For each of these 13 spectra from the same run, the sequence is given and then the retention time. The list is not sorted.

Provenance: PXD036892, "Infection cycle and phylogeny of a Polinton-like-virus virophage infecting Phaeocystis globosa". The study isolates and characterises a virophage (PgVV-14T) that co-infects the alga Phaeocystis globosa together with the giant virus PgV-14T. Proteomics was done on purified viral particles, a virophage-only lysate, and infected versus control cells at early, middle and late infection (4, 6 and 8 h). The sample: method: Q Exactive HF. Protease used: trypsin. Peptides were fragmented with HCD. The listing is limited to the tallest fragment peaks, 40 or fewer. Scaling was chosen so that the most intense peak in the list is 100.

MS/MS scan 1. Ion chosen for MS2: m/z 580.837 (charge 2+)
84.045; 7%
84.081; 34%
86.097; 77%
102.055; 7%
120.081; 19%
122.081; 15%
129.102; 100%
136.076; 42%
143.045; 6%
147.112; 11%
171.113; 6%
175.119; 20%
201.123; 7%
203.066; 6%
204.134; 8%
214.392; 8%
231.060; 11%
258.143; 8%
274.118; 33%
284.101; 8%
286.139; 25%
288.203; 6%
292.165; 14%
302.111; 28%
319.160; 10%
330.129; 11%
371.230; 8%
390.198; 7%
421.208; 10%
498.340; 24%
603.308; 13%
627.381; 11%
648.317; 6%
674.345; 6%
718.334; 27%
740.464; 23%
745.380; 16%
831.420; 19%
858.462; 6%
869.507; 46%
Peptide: YKELEPLLR (confidence 0.99)
Fragment annotation: y1 at 175.119 | y2 at 288.203 | y4 at 498.340 | y5 at 627.381 | y6 at 740.464 | y7 at 869.507 | b2 at 292.165 | b3 at 421.208 | internal-KEL at 371.230 | E-H2O immonium at 84.045 | K-NH3 immonium at 84.081 | L/I immonium at 86.097 | E immonium at 102.055 | Y immonium at 136.076
RT (min): 58.8

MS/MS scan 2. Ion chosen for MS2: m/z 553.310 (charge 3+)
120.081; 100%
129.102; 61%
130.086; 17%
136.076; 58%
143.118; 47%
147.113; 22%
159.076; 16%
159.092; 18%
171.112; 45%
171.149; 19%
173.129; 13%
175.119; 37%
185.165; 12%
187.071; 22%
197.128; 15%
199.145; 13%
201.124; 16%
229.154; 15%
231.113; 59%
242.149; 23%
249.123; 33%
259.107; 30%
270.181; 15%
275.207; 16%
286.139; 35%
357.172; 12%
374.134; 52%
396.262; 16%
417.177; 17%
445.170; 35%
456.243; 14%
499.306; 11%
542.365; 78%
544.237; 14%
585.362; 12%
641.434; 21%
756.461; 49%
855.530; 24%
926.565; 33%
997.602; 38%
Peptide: EFDAVVAAVDVPGIKK (confidence 0.99)
Fragment annotation: y1 at 147.113 | y2 at 275.207 | y5 at 542.365 | y6 at 641.434 | y7 at 756.461 | y8 at 855.530 | y9 at 926.565 | y10 at 997.602 | y10++ at 499.306 | y1-H2O at 129.102 | y1-NH3 at 130.086 | b2-H2O at 259.107 | b3-H2O at 374.134 | b4-H2O at 445.170 | b5-H2O at 544.237 | a2 at 249.123 | internal-AV-CO at 143.118 | internal-DA-CO at 159.076 | internal-AV at 171.112 | internal-VV-CO at 171.149 | internal-DA at 187.071 | internal-VP at 197.128 | internal-VV at 199.145 | internal-VAA at 242.149 | internal-AVV at 270.181 | internal-DAV at 286.139 | internal-PGIK at 396.262 | F immonium at 120.081
RT (min): 99.6

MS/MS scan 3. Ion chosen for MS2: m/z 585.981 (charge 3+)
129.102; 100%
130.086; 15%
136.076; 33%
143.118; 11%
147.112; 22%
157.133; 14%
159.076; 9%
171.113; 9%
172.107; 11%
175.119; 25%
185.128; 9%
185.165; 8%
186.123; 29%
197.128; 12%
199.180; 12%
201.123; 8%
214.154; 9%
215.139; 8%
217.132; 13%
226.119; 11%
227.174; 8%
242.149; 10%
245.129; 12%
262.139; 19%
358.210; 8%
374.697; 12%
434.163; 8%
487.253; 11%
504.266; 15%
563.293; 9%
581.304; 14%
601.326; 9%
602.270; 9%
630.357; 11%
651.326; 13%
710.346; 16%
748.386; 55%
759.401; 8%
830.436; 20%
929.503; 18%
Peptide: [Gln->pyro-Glu]-QNNKLELGKPFLEDK (confidence 0.99)
Fragment annotation: y1 at 147.112 | y2 at 262.139 | y4 at 504.266 | y6 at 748.386 | y6++ at 374.697 | b5 at 581.304 | b6 at 710.346 | y1-H2O at 129.102 | y1-NH3 at 130.086 | b5-H2O at 563.293 | internal-PFL at 358.210 | internal-PFLE at 487.253
RT (min): 81.2

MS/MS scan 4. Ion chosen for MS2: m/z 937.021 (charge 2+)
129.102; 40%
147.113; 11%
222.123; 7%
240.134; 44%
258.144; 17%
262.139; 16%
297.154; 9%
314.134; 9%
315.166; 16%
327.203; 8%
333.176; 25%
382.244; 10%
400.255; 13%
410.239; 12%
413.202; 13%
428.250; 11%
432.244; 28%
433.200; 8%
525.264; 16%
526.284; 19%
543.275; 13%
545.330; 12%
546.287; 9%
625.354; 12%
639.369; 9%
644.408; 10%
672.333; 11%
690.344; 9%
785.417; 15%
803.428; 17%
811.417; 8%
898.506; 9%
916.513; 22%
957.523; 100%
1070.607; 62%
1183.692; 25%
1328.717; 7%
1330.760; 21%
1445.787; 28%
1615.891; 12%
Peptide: EKGIDFILPTDVIVADK (confidence 0.99)
Fragment annotation: y1 at 147.113 | y2 at 262.139 | y3 at 333.176 | y4 at 432.244 | y5 at 545.330 | y9 at 957.523 | y10 at 1070.607 | y11 at 1183.692 | y12 at 1330.760 | y13 at 1445.787 | y15 at 1615.891 | b2 at 258.144 | b3 at 315.166 | b4 at 428.250 | b5 at 543.275 | b6 at 690.344 | b7 at 803.428 | b8 at 916.513 | b12 at 1328.717 | y1-H2O at 129.102 | b2-H2O at 240.134 | b3-H2O at 297.154 | b4-H2O at 410.239 | b5-H2O at 525.264 | b6-H2O at 672.333 | b7-H2O at 785.417 | b8-H2O at 898.506 | a4 at 400.255 | internal-PTD at 314.134 | internal-PTDV at 413.202 | internal-PTDVI at 526.284 | internal-PTDVIV at 625.354
RT (min): 124.2

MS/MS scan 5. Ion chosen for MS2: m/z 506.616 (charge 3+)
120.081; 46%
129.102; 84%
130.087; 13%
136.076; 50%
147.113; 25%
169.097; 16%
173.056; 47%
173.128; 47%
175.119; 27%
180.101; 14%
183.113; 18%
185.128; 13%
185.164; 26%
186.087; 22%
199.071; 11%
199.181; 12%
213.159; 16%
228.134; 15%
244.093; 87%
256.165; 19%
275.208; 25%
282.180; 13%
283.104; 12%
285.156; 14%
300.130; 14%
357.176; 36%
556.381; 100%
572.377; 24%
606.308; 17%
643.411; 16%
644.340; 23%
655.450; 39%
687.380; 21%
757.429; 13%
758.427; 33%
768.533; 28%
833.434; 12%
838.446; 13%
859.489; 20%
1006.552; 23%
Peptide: LNGQVFTDAPTVKK (confidence 0.99)
Fragment annotation: y1 at 147.113 | y2 at 275.208 | y5 at 572.377 | y6 at 643.411 | y8 at 859.489 | y9 at 1006.552 | b2 at 228.134 | b3 at 285.156 | y1-H2O at 129.102 | y1-NH3 at 130.087 | internal-NGQ at 300.130 | F immonium at 120.081
RT (min): 47.5

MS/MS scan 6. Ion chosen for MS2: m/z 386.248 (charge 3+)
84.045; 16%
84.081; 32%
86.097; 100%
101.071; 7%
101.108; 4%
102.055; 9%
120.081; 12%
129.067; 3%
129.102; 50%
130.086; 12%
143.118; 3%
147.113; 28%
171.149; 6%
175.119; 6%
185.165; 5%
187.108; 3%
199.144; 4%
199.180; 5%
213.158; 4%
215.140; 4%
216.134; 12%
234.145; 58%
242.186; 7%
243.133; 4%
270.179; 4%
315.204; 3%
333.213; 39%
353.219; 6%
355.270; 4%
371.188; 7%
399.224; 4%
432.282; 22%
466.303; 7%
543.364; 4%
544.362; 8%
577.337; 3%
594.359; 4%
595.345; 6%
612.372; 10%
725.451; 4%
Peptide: LKLEQLVVSK (confidence 0.99)
Fragment annotation: y1 at 147.113 | y2 at 234.145 | y3 at 333.213 | y4 at 432.282 | b2 at 242.186 | b3 at 355.270 | b5 at 612.372 | b6 at 725.451 | y1-H2O at 129.102 | y1-NH3 at 130.086 | y2-H2O at 216.134 | y3-H2O at 315.204 | b4-H2O at 466.303 | b5-H2O at 594.359 | b5-NH3 at 595.345 | internal-VV-CO at 171.149 | internal-LV-CO at 185.165 | internal-VS at 187.108 | internal-VV at 199.144 | internal-LV at 213.158 | internal-LE-CO at 215.140 | internal-LE at 243.133 | E-H2O immonium at 84.045 | K-NH3 immonium at 84.081 | L/I immonium at 86.097 | Q immonium at 101.071 | K immonium at 101.108 | E immonium at 102.055
RT (min): 69.1

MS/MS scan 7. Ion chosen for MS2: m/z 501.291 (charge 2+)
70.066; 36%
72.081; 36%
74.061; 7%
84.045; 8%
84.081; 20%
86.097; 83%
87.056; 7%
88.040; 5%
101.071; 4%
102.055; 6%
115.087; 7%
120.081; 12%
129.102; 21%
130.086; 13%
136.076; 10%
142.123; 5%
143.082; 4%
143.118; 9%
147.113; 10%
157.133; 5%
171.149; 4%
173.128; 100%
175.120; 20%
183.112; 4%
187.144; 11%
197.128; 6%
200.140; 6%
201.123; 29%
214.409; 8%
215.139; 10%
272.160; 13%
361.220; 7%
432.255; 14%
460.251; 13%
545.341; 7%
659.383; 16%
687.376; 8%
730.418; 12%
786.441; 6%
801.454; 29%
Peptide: SIAANLASVR (confidence 0.99)
Fragment annotation: y1 at 175.120 | y3 at 361.220 | y4 at 432.255 | y5 at 545.341 | y6 at 659.383 | y7 at 730.418 | y8 at 801.454 | b2 at 201.123 | b3 at 272.160 | b2-H2O at 183.112 | a2 at 173.128 | internal-AA-CO at 115.087 | internal-AA at 143.082 | V immonium at 72.081 | L/I immonium at 86.097 | N immonium at 87.056
RT (min): 56.2

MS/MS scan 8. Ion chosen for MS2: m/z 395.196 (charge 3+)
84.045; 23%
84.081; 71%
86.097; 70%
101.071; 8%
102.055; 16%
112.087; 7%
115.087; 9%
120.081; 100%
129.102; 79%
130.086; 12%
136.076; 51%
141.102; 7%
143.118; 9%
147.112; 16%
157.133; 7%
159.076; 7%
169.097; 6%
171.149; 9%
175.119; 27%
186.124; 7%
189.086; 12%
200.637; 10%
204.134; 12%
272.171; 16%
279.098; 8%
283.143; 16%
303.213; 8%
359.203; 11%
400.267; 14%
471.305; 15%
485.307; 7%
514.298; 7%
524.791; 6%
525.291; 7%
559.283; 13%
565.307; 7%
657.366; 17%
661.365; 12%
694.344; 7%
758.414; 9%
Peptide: FYDTGEAPRK (confidence 0.99)
Fragment annotation: y1 at 147.112 | y2 at 303.213 | y3 at 400.267 | y3++ at 200.637 | y4 at 471.305 | y6 at 657.366 | y7 at 758.414 | y1-H2O at 129.102 | y1-NH3 at 130.086 | a2 at 283.143 | E-H2O immonium at 84.045 | K-NH3 immonium at 84.081 | E immonium at 102.055 | R-NH3 immonium at 112.087 | F immonium at 120.081 | Y immonium at 136.076
RT (min): 21.0

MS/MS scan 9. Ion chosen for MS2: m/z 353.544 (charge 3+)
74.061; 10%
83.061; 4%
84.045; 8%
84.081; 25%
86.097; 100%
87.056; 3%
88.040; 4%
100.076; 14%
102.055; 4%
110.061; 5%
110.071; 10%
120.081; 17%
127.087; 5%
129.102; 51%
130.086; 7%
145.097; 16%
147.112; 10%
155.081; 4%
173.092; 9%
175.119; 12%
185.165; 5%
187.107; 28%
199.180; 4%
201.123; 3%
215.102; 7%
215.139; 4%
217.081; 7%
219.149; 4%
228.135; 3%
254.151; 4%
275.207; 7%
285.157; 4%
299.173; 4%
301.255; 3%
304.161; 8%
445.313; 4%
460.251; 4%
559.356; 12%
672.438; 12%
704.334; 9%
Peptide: ATDVINAVKK (confidence 0.99)
Fragment annotation: y1 at 147.112 | y1++ at 74.061 | y2 at 275.207 | y4 at 445.313 | y5 at 559.356 | y6 at 672.438 | b2 at 173.092 | y1-H2O at 129.102 | y1-NH3 at 130.086 | b2-H2O at 155.081 | a2 at 145.097 | internal-DV-CO at 187.107 | internal-DV at 215.102 | internal-TD at 217.081 | internal-IN at 228.135 | internal-NAV at 285.157 | internal-INA at 299.173 | K-NH3 immonium at 84.081 | L/I immonium at 86.097 | N immonium at 87.056 | D immonium at 88.040
RT (min): 24.2

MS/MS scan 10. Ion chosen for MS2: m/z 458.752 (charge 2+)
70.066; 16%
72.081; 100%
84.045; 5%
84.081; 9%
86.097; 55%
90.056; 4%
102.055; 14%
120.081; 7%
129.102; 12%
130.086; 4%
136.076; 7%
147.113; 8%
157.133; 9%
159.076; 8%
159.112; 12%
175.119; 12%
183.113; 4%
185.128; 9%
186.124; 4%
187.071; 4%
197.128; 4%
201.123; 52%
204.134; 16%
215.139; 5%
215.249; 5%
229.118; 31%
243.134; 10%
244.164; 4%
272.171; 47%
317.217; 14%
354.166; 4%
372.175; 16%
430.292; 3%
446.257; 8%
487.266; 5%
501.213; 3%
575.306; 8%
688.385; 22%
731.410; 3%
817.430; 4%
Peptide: VELEEIGK (confidence 0.99)
Fragment annotation: y1 at 147.113 | y2 at 204.134 | y3 at 317.217 | y4 at 446.257 | y5 at 575.306 | y6 at 688.385 | y7 at 817.430 | b2 at 229.118 | y1-H2O at 129.102 | y1-NH3 at 130.086 | y2-H2O at 186.124 | a2 at 201.123 | internal-EL-CO at 215.139 | internal-EL at 243.134 | internal-ELE-H2O at 354.166 | internal-ELE at 372.175 | V immonium at 72.081 | E-H2O immonium at 84.045 | K-NH3 immonium at 84.081 | L/I immonium at 86.097 | E immonium at 102.055
RT (min): 42.7

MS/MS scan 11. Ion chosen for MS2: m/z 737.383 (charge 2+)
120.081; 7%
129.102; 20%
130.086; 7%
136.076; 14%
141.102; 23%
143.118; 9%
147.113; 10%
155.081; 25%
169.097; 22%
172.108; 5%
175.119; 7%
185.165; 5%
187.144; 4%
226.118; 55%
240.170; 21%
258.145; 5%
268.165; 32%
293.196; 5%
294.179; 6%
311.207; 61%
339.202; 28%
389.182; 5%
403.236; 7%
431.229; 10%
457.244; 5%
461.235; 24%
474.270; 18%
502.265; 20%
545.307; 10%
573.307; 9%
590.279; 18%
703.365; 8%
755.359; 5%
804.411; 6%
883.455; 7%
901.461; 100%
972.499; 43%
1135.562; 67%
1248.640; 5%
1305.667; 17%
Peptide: APGIYAPTIEGQEK (confidence 0.99)
Fragment annotation: y1 at 147.113 | y4 at 461.235 | y5 at 590.279 | y6 at 703.365 | y7 at 804.411 | y8 at 901.461 | y9 at 972.499 | y10 at 1135.562 | y11 at 1248.640 | y12 at 1305.667 | b2 at 169.097 | b3 at 226.118 | b4 at 339.202 | b5 at 502.265 | b6 at 573.307 | y1-H2O at 129.102 | y1-NH3 at 130.086 | y2-H2O at 258.145 | y8-H2O at 883.455 | a2 at 141.102 | a4 at 311.207 | a5 at 474.270 | a6 at 545.307 | internal-PG at 155.081 | internal-PGI at 268.165 | internal-PGIY at 431.229 | Y immonium at 136.076
RT (min): 59.7

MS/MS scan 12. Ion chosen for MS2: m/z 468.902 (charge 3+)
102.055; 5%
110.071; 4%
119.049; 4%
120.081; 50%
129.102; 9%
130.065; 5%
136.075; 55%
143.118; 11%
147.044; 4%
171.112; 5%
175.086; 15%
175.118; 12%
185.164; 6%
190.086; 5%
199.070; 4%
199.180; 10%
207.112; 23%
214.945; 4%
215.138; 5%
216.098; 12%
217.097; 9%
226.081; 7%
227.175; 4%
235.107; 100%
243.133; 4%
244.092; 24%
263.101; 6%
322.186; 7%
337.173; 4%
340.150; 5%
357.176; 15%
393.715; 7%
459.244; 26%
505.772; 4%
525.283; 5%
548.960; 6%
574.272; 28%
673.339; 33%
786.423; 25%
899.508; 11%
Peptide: DFNELLVDHFR (confidence 0.99)
Fragment annotation: y1 at 175.118 | y2 at 322.186 | y3 at 459.244 | y4 at 574.272 | y5 at 673.339 | y5++ at 337.173 | y6 at 786.423 | y6++ at 393.715 | y7 at 899.508 | b2 at 263.101 | y8-H2O++ at 505.772 | a2 at 235.107 | internal-LL-CO at 199.180 | internal-EL-CO at 215.138 | internal-NE-CO at 216.098 | internal-NE-H2O at 226.081 | internal-LL at 227.175 | internal-EL at 243.133 | internal-NE at 244.092 | internal-NEL at 357.176 | E immonium at 102.055 | H immonium at 110.071 | F immonium at 120.081
RT (min): 112.8

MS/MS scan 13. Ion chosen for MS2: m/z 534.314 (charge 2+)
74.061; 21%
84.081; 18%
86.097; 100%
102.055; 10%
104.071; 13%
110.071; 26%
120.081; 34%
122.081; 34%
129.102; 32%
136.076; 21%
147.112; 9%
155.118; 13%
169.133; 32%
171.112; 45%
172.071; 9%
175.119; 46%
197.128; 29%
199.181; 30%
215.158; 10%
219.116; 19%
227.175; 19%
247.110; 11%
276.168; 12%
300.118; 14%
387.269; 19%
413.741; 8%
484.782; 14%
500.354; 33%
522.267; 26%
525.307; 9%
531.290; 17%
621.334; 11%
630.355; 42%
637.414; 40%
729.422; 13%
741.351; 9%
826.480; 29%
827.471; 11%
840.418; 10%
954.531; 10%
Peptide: LGAPVVQLDR (confidence 0.99)
Fragment annotation: y1 at 175.119 | y4 at 531.290 | y5 at 630.355 | y6 at 729.422 | y7 at 826.480 | y7++ at 413.741 | y9 at 954.531 | b2 at 171.112 | precursor-H2O++ at 525.307 | L/I immonium at 86.097
RT (min): 59.9